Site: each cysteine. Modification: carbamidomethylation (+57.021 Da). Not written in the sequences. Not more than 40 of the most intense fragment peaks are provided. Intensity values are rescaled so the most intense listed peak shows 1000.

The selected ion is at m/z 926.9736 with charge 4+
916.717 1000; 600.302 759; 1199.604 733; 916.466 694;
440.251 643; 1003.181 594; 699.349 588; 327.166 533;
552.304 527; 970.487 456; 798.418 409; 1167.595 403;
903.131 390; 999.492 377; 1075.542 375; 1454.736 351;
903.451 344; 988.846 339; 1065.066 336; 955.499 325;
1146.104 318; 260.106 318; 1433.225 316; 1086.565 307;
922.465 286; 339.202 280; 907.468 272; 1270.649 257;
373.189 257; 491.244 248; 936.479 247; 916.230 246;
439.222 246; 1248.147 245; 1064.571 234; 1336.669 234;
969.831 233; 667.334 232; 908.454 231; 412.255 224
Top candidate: TPQICVVGSGPAGFYTAQHLLK(+43.01)HPQAHVDIYEK
Reliability: 65%
Next best: (+43.01)-TPQICVVGSGPAGFYTAQHLLKHPQAHVDIYEK, probability 25%
These differ only in where the modification sits.
Source protein: NADPH:adrenodoxin oxidoreductase, mitochondrial (FDXR, P22570)
Neutral mass: 3703.865 Da
Explained peaks (first sequence): {"260.106": "int CV", "327.166": "b3", "339.202": "int PQI", "373.189": "int ICV", "412.255": "a4", "439.222": "y3", "440.251": "b4", "552.304": "y4", "600.302": "y10^2", "667.334": "y5", "699.349": "b6", "798.418": "b7", "903.451": "y7", "922.465": "parent-H2O^4", "969.831": "y26^3", "999.492": "b10", "1167.595": "b12", "1199.604": "y10", "1336.669": "y11"}

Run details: The sample analysed here came from Homo sapiens. Sample details: strain: LoVo. The proteins were cleaved with trypsin. Peptide fragmentation: HCD.